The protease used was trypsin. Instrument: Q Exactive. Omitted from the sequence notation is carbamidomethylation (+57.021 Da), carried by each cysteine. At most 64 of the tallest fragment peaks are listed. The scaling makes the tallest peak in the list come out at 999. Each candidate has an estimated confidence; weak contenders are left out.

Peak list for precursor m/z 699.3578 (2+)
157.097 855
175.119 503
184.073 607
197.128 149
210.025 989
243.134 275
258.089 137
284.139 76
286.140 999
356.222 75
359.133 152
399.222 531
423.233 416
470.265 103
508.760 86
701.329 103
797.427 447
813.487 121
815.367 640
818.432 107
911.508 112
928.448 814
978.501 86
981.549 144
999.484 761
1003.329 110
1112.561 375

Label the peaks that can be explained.
175.12 → y1 +R
423.23 → y3 +FT
701.33 → y5 +YD
815.37 → y6 +N
928.45 → y7 +I
999.48 → y8 +A
1112.56 → y9 +L
157.10 → b1 +(carb)-L
286.14 → b2 +E
399.22 → b3 +L
470.27 → b4 +A
243.13 → internal EL

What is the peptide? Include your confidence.
- (carb)-LELAINYDFTR, 0.85

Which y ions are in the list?
y1, y3, y5, y6, y7, y8 and y9.